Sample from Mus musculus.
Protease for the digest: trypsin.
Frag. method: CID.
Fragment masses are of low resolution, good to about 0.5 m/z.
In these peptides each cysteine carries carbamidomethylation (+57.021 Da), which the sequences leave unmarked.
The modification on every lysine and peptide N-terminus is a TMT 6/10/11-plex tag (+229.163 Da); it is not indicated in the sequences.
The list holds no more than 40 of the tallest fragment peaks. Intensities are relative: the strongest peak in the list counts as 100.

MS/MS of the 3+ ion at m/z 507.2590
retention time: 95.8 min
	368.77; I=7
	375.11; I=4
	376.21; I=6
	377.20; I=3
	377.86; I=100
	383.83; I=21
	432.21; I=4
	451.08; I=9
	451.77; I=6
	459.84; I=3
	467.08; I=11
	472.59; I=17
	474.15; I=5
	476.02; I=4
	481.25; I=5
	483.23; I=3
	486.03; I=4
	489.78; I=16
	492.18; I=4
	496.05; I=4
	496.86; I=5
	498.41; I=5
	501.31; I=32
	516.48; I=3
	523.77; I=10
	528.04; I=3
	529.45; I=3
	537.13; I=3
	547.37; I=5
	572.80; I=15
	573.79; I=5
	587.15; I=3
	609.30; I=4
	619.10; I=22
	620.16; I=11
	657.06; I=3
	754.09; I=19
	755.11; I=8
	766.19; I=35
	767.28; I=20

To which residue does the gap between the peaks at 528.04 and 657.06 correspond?
They sit 129.02 apart, and that matches glutamate (E) (residue mass 129.04).

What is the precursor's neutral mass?
Evaluating 3 × (m/z − 1.00728) gives 1518.755 Da.

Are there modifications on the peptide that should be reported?
None to report.

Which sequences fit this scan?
{"ELFFPETAHEA": 0.95}

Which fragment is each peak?
528.04: y5
657.06: y6
754.09: y7
377.86: y7^2+
451.08: y8^2+
619.10: b3
766.19: b4
501.31: prec-H2O^3+
620.16: b3 iso1
755.11: y7 iso1
767.28: b4 iso1

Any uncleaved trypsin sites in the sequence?
None.

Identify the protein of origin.
Phosphomannomutase 1 (Pmm1, O35621), residues 252 to 262.

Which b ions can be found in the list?
b3 and b4.

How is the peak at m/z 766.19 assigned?
m/z 766.19 is labelled b4, which refers to the first 4 residues (ELFF), charge 1+.